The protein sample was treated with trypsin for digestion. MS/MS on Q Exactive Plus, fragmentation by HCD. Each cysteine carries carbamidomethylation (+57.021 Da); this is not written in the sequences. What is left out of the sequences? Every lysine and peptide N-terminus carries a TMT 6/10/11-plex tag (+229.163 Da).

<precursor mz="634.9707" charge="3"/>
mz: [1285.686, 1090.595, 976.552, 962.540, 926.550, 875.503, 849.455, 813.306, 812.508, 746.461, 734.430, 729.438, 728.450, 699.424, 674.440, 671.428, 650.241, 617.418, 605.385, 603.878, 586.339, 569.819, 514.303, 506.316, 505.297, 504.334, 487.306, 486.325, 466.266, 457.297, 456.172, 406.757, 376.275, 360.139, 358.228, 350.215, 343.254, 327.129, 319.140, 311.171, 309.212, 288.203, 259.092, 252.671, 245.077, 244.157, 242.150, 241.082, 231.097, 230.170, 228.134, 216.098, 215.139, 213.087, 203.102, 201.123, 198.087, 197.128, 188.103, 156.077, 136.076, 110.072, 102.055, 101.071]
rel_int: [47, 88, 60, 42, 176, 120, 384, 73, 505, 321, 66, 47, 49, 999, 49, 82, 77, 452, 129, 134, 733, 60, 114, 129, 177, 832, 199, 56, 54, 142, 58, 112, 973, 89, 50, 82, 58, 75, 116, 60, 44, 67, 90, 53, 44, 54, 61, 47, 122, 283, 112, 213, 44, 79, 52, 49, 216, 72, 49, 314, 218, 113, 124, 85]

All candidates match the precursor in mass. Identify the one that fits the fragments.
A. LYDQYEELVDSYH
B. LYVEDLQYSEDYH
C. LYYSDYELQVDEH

Pick B, LYVEDLQYSEDYH.

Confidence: 0.99
Labelled peaks:
* 849.455 = b5
* 156.077 = y1
* 230.170 = intact tag
* 136.076 = Y immonium
* 605.385 = b3
* 506.316 = b2
* 102.055 = E immonium
* 319.140 = y2
* 110.072 = H immonium
* 1090.595 = b7
* 101.071 = Q immonium
* 650.241 = y5
* 813.306 = y6
* 734.430 = b4
* 343.254 = b1
* 962.540 = b6